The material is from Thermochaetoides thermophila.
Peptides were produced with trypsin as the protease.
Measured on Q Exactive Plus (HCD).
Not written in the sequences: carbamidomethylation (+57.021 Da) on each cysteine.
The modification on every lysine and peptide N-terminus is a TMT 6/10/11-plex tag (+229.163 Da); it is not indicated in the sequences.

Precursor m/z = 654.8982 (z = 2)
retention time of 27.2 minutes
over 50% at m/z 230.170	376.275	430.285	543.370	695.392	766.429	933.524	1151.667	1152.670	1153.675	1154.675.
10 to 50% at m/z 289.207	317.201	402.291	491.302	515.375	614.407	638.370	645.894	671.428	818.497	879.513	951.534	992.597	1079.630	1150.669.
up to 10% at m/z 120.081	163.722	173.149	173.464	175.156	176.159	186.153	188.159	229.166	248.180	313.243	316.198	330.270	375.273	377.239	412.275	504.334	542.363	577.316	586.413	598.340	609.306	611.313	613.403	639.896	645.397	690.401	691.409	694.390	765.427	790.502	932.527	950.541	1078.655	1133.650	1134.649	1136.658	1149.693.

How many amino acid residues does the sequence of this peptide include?
8 residues long.

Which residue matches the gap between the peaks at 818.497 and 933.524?
Peak-to-peak difference 115.027; matches aspartate (D), residue mass 115.027.

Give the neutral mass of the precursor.
Subtract 1.00728 from the m/z and multiply the result by 2: 1307.782 Da.

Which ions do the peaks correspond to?
* 120.08 = imm F
* 230.17 = tag ion
* 289.21 = a_1
* 317.20 = b_1
* 376.28 = y_1
* 402.29 = a_2
* 412.28 = b_2-H2O
* 430.29 = b_2
* 491.30 = y_2
* 515.38 = a_3
* 543.37 = b_3
* 586.41 = a_4
* 614.41 = b_4
* 638.37 = y_3
* 645.89 = parent-H2O 2+
* 671.43 = b_5
* 695.39 = y_4
* 766.43 = y_5
* 790.50 = a_6
* 818.50 = b_6
* 879.51 = y_6
* 933.52 = b_7
* 992.60 = y_7

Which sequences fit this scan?
1. SLLAGFDK: 99%